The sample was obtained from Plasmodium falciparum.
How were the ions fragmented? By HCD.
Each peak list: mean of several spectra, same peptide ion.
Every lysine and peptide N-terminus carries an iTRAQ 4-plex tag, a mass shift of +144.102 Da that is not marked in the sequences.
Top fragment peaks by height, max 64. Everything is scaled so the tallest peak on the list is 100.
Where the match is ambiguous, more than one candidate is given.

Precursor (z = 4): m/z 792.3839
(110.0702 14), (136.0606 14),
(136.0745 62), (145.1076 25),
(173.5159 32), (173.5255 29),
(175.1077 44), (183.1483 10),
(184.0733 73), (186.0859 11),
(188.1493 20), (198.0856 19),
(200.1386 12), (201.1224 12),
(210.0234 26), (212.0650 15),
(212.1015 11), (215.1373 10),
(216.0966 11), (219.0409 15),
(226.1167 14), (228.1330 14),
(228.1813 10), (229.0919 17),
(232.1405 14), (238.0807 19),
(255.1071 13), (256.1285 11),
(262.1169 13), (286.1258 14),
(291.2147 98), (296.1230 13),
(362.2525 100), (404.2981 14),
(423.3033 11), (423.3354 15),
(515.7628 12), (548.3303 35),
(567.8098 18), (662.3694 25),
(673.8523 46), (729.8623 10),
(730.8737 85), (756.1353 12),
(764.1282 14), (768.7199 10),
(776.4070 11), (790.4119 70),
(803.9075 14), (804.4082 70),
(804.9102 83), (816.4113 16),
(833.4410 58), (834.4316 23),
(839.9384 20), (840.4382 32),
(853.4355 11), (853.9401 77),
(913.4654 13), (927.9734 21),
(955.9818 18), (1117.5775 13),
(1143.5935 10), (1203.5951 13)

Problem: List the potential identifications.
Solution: SGPFGQIFRPDNFVFGQS(ph)GAGNNWAK - 99%

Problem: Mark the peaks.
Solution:
intact tag	145.1076
internal GQ	186.0859
internal NN	229.0919
b1	232.1405
internal NF	262.1169
y1	291.2147
y2	362.2525
y9-H3PO4^2+	515.7628
y3	548.3303
b9^2+	567.8098
y4	662.3694
b11^2+	673.8523
b12^2+	730.8737
y5	776.4070
b13^2+	804.4082
y14-H3PO4^2+	804.9102
y6-NH3	816.4113
y6	833.4410
y6 iso1	834.4316
b14^2+	853.9401
b16^2+	955.9818
b9-NH3	1117.5775

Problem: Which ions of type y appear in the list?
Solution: y1, y2, y3, y4, y5 and y6.